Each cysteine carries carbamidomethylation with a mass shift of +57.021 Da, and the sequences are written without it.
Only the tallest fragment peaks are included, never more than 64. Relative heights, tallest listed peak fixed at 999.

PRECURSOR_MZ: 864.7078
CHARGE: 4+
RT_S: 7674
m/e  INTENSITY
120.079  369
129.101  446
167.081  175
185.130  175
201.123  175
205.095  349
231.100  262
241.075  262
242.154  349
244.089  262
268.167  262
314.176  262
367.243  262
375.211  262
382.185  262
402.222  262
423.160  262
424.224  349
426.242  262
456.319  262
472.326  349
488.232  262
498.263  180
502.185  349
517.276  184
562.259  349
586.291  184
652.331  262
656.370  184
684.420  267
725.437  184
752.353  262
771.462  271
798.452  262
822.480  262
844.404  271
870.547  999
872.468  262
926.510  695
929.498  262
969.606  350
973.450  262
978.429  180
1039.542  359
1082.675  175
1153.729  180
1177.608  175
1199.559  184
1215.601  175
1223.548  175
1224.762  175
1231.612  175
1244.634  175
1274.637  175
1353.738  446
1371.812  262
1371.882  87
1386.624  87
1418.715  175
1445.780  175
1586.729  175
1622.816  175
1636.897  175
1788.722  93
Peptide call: KGQVLSVCVEEENIIQYITNVLQNPDLALR, probability 60%
Neutral mass: 3454.802 Da
Peaks accounted for:
472.326,y(4)
798.452,y(7)
926.510,y(8)
1353.738,y(12)
314.176,b(3)
872.468,b(8)

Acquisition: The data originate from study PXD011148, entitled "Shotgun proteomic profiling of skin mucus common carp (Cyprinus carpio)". In terms of species, the sample is from Cyprinus carpio. Recorded for this sample: material: skin mucus; treatment: non-exposed control; group: non-exposed control. Protein digestion was performed with trypsin. Mass spectrometer: TripleTOF 5600.